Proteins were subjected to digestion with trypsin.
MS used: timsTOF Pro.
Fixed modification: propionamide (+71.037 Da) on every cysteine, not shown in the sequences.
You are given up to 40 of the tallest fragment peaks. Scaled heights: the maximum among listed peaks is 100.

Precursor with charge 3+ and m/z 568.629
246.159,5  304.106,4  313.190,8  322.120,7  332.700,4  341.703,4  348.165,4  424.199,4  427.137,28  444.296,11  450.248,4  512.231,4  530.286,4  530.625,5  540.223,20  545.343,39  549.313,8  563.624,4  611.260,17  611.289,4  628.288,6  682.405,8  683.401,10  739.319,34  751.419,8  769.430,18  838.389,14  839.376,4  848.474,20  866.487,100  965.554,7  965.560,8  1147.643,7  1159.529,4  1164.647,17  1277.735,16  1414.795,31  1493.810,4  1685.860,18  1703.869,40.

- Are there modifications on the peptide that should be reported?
  No, nothing to report.

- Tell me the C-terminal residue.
  R = arginine.

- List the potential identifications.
  #1 DCHLAQVPSHTVVAR 99%

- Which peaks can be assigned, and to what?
  246.159 -> y2, 313.190 -> LAQ internal, 332.700 -> y6-H2O++, 341.703 -> y6++, 427.137 -> b3, 444.296 -> y4, 450.248 -> HLAQ internal, 512.231 -> a4, 530.286 -> y14+++, 530.625 -> y14+++ M+1, 540.223 -> b4, 545.343 -> y5, 611.260 -> b5, 682.405 -> y6, 739.319 -> b6, 751.419 -> y7-H2O, 769.430 -> y7, 838.389 -> b7, 848.474 -> y8-H2O, 866.487 -> y8, 965.554 -> y9, 1159.529 -> b10, 1164.647 -> y11, 1277.735 -> y12, 1414.795 -> y13, 1703.869 -> parent